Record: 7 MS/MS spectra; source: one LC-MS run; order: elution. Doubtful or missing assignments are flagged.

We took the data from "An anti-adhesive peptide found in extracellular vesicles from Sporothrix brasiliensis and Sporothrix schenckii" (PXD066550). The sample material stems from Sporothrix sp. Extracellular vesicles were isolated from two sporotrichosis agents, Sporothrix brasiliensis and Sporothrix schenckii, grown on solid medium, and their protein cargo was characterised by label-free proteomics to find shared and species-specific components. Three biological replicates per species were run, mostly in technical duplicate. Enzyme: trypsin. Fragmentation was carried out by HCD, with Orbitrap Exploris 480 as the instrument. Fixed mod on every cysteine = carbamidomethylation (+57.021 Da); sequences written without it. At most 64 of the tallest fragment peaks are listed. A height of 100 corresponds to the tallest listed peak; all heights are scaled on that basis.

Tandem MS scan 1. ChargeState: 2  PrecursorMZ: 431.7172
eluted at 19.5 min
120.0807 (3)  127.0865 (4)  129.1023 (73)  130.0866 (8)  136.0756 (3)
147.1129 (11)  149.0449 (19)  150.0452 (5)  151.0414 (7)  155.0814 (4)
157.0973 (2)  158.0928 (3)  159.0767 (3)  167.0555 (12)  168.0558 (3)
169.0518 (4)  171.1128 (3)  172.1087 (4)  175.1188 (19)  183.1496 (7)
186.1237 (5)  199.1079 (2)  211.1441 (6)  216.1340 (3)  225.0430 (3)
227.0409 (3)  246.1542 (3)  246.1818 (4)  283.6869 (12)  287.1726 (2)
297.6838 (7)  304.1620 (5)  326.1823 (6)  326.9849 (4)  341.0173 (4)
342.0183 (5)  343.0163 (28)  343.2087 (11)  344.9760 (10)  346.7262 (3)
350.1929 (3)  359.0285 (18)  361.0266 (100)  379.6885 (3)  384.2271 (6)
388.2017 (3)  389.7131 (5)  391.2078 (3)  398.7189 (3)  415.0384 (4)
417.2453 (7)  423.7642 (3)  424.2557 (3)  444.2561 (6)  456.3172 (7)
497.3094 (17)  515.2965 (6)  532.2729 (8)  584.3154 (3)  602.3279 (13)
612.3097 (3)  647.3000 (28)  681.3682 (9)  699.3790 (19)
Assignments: 175.12 = y1, 417.25 = y3, 532.27 = y4, 647.30 = y5, 216.13 = b2, 158.09 = y1-NH3, 199.11 = b2-NH3
Possible identities:
* KSDDEIR (0.65)
* none of these (0.35)

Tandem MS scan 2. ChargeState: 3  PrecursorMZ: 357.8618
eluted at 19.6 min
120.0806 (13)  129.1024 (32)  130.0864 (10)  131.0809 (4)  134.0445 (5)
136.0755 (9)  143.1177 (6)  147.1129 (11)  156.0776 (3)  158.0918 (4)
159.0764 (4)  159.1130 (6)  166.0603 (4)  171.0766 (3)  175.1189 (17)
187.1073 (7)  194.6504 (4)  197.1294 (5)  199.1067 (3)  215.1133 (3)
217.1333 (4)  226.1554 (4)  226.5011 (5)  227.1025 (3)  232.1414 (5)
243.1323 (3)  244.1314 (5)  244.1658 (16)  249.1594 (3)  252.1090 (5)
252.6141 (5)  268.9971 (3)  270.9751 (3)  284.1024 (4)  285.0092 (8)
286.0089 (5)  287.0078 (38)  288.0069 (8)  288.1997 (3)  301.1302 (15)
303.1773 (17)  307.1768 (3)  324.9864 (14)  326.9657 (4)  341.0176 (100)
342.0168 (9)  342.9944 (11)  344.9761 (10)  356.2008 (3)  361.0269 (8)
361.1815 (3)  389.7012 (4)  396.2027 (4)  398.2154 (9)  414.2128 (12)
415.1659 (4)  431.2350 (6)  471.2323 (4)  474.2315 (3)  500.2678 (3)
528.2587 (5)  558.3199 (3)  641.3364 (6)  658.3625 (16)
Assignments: 175.12 = y1, 232.14 = y2, 303.18 = y3, 431.24 = y4, 658.36 = y6, 398.22 = y7²⁺, 414.21 = b3, 528.26 = b4, 641.34 = b5, 158.09 = y1-NH3, 215.11 = y2-NH3, 389.70 = y7-NH3²⁺, 471.23 = y8-NH3²⁺, 396.20 = b3-H2O, 249.16 = a2, 136.08 = imm Y
Possible identities:
* IYHNIQAGR (0.99)
Share of listed intensity explained: 22%
Bonds covered: 7 of 8
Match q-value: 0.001

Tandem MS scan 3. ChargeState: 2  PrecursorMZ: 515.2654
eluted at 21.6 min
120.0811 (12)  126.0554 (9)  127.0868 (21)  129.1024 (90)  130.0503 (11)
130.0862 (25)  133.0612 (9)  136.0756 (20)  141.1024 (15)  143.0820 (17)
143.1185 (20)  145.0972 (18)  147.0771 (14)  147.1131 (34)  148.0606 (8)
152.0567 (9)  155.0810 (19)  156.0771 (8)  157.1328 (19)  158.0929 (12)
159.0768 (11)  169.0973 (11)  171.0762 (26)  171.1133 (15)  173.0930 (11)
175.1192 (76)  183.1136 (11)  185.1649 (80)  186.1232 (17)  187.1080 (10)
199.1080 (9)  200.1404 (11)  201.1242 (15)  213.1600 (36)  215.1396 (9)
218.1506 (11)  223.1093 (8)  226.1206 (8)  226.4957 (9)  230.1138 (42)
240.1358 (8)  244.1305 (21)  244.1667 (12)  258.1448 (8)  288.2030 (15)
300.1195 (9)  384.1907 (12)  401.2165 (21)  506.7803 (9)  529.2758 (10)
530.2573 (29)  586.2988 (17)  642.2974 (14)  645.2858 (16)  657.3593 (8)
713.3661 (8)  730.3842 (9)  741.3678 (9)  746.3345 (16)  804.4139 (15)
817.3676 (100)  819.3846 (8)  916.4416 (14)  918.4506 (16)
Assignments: 175.12 = y1, 401.22 = y3, 530.26 = y4, 645.29 = y5, 746.33 = y6, 817.37 = y7, 916.44 = y8, 213.16 = b2, 158.09 = y1-NH3, 384.19 = y3-NH3, 185.16 = a2
Possible identities:
* LVATDEPER (0.99)
Share of listed intensity explained: 34%
Bonds covered: 7 of 8
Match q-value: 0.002

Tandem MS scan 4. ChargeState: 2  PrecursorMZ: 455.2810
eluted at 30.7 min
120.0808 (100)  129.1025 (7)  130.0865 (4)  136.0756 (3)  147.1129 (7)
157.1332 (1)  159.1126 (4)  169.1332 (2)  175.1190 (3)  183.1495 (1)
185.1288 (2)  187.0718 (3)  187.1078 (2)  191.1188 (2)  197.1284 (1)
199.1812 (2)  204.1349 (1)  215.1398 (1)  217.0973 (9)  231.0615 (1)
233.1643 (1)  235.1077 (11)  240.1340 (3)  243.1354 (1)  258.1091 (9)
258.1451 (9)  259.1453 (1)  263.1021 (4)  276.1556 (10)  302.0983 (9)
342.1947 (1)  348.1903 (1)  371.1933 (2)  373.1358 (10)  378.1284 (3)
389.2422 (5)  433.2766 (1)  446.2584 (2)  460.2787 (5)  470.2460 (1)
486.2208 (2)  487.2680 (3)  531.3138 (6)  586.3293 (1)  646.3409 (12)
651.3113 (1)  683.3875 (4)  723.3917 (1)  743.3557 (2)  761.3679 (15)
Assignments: 175.12 = y1, 487.27 = y4, 586.33 = y5, 683.39 = y6, 342.19 = y6²⁺, 199.18 = a2
Possible identities:
* IIPVSPQR (0.60)
* none of these (0.40)

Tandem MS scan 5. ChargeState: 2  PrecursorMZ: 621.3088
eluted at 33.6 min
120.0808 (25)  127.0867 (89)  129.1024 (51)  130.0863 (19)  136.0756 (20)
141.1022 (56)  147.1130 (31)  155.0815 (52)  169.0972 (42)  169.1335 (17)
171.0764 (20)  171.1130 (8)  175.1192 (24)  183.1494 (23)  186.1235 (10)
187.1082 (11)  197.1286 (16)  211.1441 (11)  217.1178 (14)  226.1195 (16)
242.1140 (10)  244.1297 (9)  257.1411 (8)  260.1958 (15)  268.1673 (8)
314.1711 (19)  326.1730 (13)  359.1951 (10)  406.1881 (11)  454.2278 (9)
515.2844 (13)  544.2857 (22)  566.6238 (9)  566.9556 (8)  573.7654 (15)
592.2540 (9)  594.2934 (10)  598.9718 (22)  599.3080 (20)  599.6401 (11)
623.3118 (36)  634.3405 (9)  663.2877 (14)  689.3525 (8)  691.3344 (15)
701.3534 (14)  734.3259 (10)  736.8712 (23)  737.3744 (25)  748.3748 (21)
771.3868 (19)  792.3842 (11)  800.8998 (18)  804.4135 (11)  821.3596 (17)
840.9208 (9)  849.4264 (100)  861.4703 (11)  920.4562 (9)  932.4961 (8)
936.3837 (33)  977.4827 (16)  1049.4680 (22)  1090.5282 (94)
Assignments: none made
Possible identities: unknown

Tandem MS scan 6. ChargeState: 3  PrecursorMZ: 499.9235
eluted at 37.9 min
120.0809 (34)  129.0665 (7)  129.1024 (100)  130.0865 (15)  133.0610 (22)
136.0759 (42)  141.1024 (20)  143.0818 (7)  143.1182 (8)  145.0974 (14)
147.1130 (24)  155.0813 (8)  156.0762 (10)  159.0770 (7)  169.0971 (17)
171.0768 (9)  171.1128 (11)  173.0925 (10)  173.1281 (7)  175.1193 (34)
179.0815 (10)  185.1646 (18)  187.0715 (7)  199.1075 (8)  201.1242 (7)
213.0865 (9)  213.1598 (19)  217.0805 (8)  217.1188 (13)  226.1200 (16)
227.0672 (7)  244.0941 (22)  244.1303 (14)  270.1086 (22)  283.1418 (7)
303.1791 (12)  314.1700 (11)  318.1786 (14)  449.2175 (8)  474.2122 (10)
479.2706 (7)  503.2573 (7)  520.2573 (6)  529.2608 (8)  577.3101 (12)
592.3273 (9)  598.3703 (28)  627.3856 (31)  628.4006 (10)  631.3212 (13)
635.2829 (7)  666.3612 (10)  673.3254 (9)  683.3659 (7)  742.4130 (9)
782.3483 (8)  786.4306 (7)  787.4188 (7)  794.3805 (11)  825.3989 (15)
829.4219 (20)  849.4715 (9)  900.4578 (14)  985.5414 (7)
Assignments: 175.12 = y1, 627.39 = y5, 742.41 = y6, 985.54 = y8, 592.33 = y10²⁺, 244.09 = b2, 683.37 = y12-NH3²⁺, 227.07 = b2-NH3
Possible identities:
* DQAPTDKDPELLR (0.90)
Share of listed intensity explained: 14%
Bonds covered: 6 of 12
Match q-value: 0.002

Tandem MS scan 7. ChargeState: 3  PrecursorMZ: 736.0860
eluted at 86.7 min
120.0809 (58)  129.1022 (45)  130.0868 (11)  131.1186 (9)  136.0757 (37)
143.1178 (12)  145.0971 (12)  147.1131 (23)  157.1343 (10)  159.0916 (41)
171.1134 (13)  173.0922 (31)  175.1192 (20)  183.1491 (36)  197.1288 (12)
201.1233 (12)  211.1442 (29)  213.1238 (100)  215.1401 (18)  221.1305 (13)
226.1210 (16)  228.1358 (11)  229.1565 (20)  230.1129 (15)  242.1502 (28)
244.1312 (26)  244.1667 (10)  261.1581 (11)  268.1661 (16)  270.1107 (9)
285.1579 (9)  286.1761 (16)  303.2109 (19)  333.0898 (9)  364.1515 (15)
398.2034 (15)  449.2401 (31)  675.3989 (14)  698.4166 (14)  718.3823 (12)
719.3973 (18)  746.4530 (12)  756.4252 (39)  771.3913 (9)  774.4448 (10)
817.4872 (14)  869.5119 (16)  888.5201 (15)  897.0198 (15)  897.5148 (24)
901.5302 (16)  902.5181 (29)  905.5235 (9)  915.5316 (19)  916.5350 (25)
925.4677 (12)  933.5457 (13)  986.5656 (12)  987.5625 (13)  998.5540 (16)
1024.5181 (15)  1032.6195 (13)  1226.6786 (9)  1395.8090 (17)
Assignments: none made
Possible identities: unassigned